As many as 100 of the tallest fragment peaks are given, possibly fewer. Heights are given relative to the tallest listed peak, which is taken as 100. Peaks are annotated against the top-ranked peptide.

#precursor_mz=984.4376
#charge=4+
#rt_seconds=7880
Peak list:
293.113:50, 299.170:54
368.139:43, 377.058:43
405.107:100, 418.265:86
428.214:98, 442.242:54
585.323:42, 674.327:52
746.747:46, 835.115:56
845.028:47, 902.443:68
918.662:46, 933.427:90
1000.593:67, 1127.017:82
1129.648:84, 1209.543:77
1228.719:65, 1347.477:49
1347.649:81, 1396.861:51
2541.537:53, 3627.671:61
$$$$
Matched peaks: 1347.649 -> y11, 674.327 -> y11++, 1127.017 -> y18++, 299.170 -> b3 +ALN, 428.214 -> b4 +E, 405.107 -> C(cam)ED internal
Rank 1: ALNEIDAGVC(cam)EDMTYEEIQENYPEEFALRDQDK
Certainty: possible

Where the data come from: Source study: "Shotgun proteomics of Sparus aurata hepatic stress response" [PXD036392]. Source species: Sparus aurata. Recorded for this sample: material: liver; trial: overcrowding; time: 54 days. Digestion protease: trypsin. Analysis was carried out on Q Exactive.